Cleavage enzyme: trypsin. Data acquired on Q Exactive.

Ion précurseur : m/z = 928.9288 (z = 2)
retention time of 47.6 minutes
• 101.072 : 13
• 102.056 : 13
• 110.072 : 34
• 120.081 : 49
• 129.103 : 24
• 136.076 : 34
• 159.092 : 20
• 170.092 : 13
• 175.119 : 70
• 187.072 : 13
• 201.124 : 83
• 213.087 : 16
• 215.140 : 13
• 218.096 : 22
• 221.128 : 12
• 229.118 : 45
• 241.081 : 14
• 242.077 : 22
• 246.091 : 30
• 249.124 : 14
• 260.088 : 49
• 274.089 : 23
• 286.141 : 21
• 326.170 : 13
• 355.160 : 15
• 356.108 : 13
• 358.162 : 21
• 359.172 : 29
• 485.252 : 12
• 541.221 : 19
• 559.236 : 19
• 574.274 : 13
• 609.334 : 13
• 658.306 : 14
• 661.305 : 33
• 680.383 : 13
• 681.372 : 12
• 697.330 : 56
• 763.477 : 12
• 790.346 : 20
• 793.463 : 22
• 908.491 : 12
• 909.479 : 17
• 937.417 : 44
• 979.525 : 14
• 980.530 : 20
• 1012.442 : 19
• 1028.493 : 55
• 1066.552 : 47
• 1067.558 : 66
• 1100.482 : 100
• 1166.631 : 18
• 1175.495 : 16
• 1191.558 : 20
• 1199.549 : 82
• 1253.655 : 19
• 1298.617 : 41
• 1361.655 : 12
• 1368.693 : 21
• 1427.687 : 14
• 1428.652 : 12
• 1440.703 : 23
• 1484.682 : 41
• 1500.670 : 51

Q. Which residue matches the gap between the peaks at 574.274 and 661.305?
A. For a gap of 87.031, the match is serine (S), with residue mass 87.032.

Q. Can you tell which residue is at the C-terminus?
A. Arginine, i.e. R.

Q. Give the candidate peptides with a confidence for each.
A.
#1 DGSLGEVVYFESHFDR	0.99

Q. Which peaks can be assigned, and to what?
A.
102.06 → imm E
110.07 → imm H
120.08 → imm F
136.08 → imm Y
175.12 → y1
187.07 → internal GE
201.12 → internal SL
242.08 → b3-18
260.09 → b3
286.14 → internal GEV
355.16 → b4-18
541.22 → b6-18
559.24 → b6
574.27 → y4
658.31 → b7
661.31 → y5
790.35 → y6
937.42 → y7
1100.48 → y8
1199.55 → y9
1298.62 → y10
1484.68 → y12
Further peaks fit a co-eluting peptide: DIEEDSVSADLASTFVR (2+), giving b2 229.12, b3 358.16, y5 609.33, y8 908.49, y9 979.53, y10 1066.55